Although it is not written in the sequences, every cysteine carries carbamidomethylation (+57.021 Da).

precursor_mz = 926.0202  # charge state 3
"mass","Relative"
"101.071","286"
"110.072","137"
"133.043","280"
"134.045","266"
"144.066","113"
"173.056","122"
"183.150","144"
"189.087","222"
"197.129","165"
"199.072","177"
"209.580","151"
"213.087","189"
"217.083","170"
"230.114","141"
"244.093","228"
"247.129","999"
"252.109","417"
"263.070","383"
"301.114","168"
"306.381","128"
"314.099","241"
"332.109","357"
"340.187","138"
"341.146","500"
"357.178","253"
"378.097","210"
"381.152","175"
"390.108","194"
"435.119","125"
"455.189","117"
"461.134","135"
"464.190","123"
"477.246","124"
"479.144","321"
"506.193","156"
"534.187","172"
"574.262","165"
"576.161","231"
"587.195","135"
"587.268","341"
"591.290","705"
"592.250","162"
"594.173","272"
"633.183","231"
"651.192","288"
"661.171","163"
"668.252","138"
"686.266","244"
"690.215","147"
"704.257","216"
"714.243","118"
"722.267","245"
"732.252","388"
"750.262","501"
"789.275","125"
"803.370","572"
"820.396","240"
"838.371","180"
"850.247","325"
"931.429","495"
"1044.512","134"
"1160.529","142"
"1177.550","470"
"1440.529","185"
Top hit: DTDM(+15.99)DGVGDQCDNCPLEHNPDQLD 0.90
Modified residues: oxidation on M4
Precursor error: +2.1 ppm
Matched intensity: 73%
From protein: Thrombospondin-1 (THBS1, P07996)
Location: 823-846
Taxon: Homo sapiens
Precursor neutral mass: 2775.039 Da
Peak annotations:
247.129,y2
591.290,internal-PLEHN
750.262,b7
341.146,internal-PDQ
1177.550,y10
252.109,internal-HN
732.252,b7-H2O
263.070,internal-DM(+15.99)
332.109,b3
587.268,y5
479.144,b4
651.192,b6
101.071,Q immonium
133.043,C(cam) immonium
594.173,b5
134.045,y1
357.178,y3-H2O
722.267,a7
686.266,b7-CH4SO
314.099,b3-H2O
576.161,b5-H2O
633.183,b6-H2O
244.093,internal-DQ
189.087,a2
378.097,internal-DM(+15.99)D
390.108,internal-CDN
213.087,internal-PD
838.371,y7
199.072,b2-H2O
381.152,internal-EHN
217.083,b2
301.114,internal-GDQ
1160.529,y10-NH3
340.187,internal-PLE
110.072,H immonium
461.134,b4-H2O
587.195,b6-CH4SO
435.119,internal-DM(+15.99)DG
789.275,b8-H2O
477.246,internal-PLEH
464.190,internal-HNPD
173.056,internal-DG
455.189,internal-NPDQ

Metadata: organism=Homo sapiens. Conditions of this sample: material: T lymphocyte nuclei; silac mix: resting vs IL-2 stimulated 5 min. MS/MS fragmentation: HCD.